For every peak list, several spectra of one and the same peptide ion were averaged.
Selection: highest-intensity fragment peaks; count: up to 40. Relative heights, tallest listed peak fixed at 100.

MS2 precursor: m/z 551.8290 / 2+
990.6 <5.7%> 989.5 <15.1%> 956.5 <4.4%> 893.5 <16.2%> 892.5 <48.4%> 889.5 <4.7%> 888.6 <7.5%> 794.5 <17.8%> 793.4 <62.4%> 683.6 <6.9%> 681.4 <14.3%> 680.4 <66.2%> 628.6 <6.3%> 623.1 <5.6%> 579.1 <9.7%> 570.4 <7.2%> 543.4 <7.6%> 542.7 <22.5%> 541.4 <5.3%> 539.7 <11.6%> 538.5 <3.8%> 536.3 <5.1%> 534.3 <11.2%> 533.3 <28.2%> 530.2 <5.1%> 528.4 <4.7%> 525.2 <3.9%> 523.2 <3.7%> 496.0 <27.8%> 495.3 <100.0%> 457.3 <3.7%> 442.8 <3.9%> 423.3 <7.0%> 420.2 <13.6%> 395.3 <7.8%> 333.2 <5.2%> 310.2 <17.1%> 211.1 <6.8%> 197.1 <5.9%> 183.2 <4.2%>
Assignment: LPVLFLSGEK (prob. 0.99)
Modifications: none | Molecular formula: C53H87N11O14 | Intensity explained: 78% | Backbone bonds with an ion: 8 of 9 | Source protein: Protein bem46 (bem46, P54069) | Protein's organism: Schizosaccharomyces pombe
Fragment ions: a2+ at 183.2 | b2+ at 211.1 | b3+ at 310.2 | y3+ at 333.2 | a4+ at 395.3 | y4+ at 420.2 | b4+ at 423.3 | y9++ at 495.3 | y5+ at 533.3 | y5+ isotope at 534.3 | p-H2O++ at 542.7 | b5+ at 570.4 | y6+ at 680.4 | y6+ isotope at 681.4 | y7+ at 793.4 | y7+ isotope at 794.5 | y8+ at 892.5 | y8+ isotope at 893.5 | b9+ at 956.5 | y9+ at 989.5 | y9+ isotope at 990.6

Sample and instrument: Taxonomy: Schizosaccharomyces pombe. For these spectra the fragmentation method was CID. Fragments were measured at unit resolution, so match them within 0.5 m/z.